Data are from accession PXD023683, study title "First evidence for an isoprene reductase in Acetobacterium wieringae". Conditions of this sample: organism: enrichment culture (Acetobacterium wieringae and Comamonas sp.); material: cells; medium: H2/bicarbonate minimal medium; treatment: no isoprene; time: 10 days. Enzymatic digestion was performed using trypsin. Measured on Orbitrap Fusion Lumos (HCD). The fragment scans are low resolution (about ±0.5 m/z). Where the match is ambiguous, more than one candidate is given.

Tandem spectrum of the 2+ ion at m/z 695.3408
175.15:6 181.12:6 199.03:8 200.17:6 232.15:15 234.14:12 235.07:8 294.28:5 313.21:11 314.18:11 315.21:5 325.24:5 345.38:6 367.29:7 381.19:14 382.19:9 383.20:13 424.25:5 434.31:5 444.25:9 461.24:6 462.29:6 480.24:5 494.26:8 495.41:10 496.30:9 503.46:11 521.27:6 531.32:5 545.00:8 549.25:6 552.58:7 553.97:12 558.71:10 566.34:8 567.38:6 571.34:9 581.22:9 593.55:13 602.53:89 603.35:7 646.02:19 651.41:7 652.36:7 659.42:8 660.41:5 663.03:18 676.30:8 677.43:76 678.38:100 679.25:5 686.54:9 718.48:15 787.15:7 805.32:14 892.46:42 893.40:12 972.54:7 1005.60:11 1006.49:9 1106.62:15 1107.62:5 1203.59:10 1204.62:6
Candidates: {"VSPTISSHSFDGR": "near certain"}
Modifications: none
Chemical formula: C59H92N18O21
Calculated monoisotopic mass: 1388.6684 Da
Observed mass: 1388.667 Da
Fragment matches:
602.53,y11++
892.46,y8
646.02,y12++
718.48,y6
232.15,y2
1106.62,y10
805.32,y7
593.55,y11-H2O++
553.97,y10++
893.40,y8 M+1
503.46,y9++
1005.60,y9
1203.59,y11
581.22,y5
686.54,prec-H2O++
494.26,y4
545.00,y10-H2O++
367.29,b4-H2O
1204.62,y11 M+1
175.15,y1
480.24,b5-H2O
1107.62,y10 M+1